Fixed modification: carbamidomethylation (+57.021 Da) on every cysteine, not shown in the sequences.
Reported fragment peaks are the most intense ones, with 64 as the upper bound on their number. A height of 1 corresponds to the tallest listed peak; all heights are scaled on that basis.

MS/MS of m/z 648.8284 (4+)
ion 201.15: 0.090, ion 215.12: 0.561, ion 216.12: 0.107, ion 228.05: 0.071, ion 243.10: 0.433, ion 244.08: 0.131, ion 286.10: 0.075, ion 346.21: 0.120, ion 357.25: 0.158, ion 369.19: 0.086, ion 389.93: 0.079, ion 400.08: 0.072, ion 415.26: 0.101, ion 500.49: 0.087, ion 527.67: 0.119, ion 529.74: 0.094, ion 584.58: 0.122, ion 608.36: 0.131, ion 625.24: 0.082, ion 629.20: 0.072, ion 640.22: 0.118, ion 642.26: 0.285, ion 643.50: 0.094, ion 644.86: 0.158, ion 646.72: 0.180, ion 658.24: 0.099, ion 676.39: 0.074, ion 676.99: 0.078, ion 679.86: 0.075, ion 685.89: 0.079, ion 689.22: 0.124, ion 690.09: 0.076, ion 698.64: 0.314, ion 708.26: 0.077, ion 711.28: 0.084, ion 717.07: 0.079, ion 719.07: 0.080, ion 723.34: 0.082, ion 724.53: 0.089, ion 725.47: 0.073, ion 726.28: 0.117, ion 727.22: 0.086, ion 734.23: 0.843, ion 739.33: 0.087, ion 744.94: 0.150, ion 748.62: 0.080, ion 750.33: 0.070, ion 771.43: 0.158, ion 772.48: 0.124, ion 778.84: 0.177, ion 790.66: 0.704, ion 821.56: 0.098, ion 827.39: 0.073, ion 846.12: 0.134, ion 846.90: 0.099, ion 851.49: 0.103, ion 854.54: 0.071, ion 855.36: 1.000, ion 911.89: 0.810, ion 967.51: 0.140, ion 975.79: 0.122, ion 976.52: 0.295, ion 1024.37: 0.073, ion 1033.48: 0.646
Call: LEGDINELEIALDHANKANADAQK
Confidence in the match: 99%
Could also be: none in contention
Modifications: none | Monoisotopic mass: 2591.2827 Da | Mass error: +0.7 ppm | Intensity explained: 56% | Backbone bonds with an ion: 11 of 23 | Stretches of unproven order: L1-E2, G3-D4, L12-D13, H14-D21, A22-K24
Explained peaks: y16++ = 855.36 | y14++ = 734.23 | y17++ = 911.89 | y15++ = 790.66 | y19++ = 1033.48 | a2 = 215.12 | b2 = 243.10 | y13++ = 698.64 | b6 = 642.26 | b7 = 771.43 | y19+++ or y13-H2O++ = 689.22 | y11++ = 584.58 | y3 = 346.21 | b4 = 415.26 | b6-NH3 = 625.24 | y6-NH3 = 629.20

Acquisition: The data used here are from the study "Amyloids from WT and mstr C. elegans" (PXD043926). Sample organism: Caenorhabditis elegans. The sample: strain: N2; genotype: wild type; material: whole worms; time: young adult; extract: amyloid enrichment (water-recovered, NaCl-precipitated insoluble fraction). Proteolysis was carried out with trypsin. Fragmentation by HCD; spectra measured on Orbitrap Fusion Lumos. Fragment m/z values are accurate only to about 0.5.